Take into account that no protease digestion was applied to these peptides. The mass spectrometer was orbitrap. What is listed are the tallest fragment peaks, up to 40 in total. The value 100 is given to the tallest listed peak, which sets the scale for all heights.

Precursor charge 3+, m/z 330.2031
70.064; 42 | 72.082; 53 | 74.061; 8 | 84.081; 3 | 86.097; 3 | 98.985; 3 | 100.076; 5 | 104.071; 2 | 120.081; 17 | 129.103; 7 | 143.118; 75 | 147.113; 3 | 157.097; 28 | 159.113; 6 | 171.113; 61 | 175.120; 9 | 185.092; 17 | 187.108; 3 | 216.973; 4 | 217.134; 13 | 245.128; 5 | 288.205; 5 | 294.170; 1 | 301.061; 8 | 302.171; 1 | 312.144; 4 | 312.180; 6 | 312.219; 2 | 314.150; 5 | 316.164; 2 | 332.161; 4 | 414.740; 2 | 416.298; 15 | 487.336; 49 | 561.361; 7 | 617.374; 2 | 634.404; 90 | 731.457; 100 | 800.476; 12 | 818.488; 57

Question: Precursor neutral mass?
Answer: 987.587 Da, i.e. (m/z − 1.00728) × 3.

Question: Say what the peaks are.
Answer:
175.120,y1+ +R
288.205,y2+ +I
416.298,y3+ +K
487.336,y4+ +A
634.404,y5+ +F
731.457,y6+ +P
818.488,y7+ +S
171.113,b2+ +AV
617.374,y5-NH3+
800.476,y7-H2O+
143.118,a2+
157.097,internal SP-CO
159.113,internal VS-CO
185.092,internal SP
187.108,internal VS
217.134,internal PF-CO
245.128,internal PF
314.150,internal SPF-H2O
316.164,internal PFA
332.161,internal SPF
70.064,imm(P)
72.082,imm(V)
84.081,imm(K-NH3)
86.097,imm(L/I)
120.081,imm(F)

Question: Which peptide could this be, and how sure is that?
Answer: AVSPFAKIR (very high, 99%)

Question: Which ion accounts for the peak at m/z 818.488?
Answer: m/z 818.488: y7+, the last 7 residues (SPFAKIR), charge 1+.